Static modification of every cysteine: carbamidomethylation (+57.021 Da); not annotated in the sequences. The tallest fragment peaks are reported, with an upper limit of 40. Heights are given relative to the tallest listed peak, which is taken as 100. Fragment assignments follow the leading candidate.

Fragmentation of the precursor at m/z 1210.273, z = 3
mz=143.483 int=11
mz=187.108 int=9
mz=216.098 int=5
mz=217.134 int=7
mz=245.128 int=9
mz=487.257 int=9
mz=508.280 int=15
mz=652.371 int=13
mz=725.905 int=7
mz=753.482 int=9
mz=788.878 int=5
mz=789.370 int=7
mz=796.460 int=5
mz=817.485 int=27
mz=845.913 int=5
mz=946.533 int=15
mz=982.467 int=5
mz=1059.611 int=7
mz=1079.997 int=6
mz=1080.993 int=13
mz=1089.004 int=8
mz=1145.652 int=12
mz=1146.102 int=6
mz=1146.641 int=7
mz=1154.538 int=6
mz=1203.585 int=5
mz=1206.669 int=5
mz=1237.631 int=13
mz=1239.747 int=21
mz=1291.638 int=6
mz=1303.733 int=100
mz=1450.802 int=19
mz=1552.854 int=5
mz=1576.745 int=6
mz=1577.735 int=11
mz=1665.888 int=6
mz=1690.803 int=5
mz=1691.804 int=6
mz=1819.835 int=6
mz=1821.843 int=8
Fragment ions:
  508.28 y4
  817.49 y7 +PLV
  946.53 y8 +E
  1059.61 y9 +I
  1303.73 y11 +PF
  652.37 y11^2+
  1450.80 y12 +F
  725.91 y12^2+
  1665.89 y14 +NT
  1821.84 b16
  982.47 b18^2+ +AA
  753.48 y7-CH4SO
  1154.54 b21-H2O^2+
  187.11 a2
  216.10 internal NT
  217.13 internal FP-CO
  245.13 internal FP
  487.26 internal PFIE
First choice: DVANCLFTALSHSYLEAANTFPFIEPLVTLM(ox)K
Est. probability: 90%
Modified residues: oxidation on M31
Theoretical neutral mass: 3627.7993 Da
Explained intensity: 61%
Source protein: Condensin complex subunit 1 (dpy-28, Q9U2M1)
Measured neutral mass: 3627.797 Da
Residues the ladder does not order: D1-E16, N19-T20, P22-F23, P26-V28, T29-K32

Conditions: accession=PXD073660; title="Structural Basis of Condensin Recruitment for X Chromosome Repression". Sample origin: Caenorhabditis elegans. Sample details: treatment: BS3 cross-linking; dose: 0.5 mM BS3; extract: in-gel trypsin digest of cross-linked bands. Digestion was done with trypsin. The instrument used was Orbitrap Ascend.